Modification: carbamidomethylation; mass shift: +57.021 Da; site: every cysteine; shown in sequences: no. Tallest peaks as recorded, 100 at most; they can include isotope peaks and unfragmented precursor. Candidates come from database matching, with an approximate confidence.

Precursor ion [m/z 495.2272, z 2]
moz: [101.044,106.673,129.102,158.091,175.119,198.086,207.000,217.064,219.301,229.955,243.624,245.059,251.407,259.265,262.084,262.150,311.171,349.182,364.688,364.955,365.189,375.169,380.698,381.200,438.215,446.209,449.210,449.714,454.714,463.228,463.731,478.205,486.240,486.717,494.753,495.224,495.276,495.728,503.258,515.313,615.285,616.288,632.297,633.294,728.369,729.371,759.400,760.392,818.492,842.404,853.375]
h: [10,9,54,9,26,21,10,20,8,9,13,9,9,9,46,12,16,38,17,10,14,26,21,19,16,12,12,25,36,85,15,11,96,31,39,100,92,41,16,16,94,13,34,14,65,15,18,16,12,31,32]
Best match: M[Oxidation]NLEHSSR
Posterior probability: 99%
Could also be: none found
PTMs: oxidation on M1
Calculated monoisotopic mass: 988.4396 Da
Error: +0.2 ppm
Share of listed intensity explained: 59%
Bonds covered: 7 of 7
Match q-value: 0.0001
Neutral mass: 988.440 Da
Residues whose order the peaks leave open: none
Fragment ions: y1-NH3 (158.091); y1 (175.119); b2-CH4SO (198.086); y4 2+ (243.624); b2-NH3 (245.059); b2 (262.084); y2 (262.150); b3-CH4SO (311.171); y3 (349.182); y6 2+ (364.688); y6 2+ isotope (365.189); b3 (375.169); precursor-CH4SO 2+ (463.228); precursor-CH4SO 2+ isotope (463.731); y4 (486.240); precursor-NH3 2+ (486.717); precursor 2+ (495.224); precursor 2+ isotope (495.728); y5 (615.285); y5 isotope (616.288); y6 (728.369); y6 isotope (729.371); y7 (842.404)

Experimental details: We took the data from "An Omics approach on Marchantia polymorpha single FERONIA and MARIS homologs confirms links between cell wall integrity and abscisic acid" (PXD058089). Sample: Marchantia polymorpha. Experimental condition: run type: fraction series; material: thallus with rhizoids; pooled conditions: Tak-1, Tak-2, Mpfer-1, Mpmri-1; extract: strong cation exchange fractionation; fraction: SCX fraction 7. Proteolysis: trypsin. MS/MS on Q Exactive Plus, fragmentation by HCD.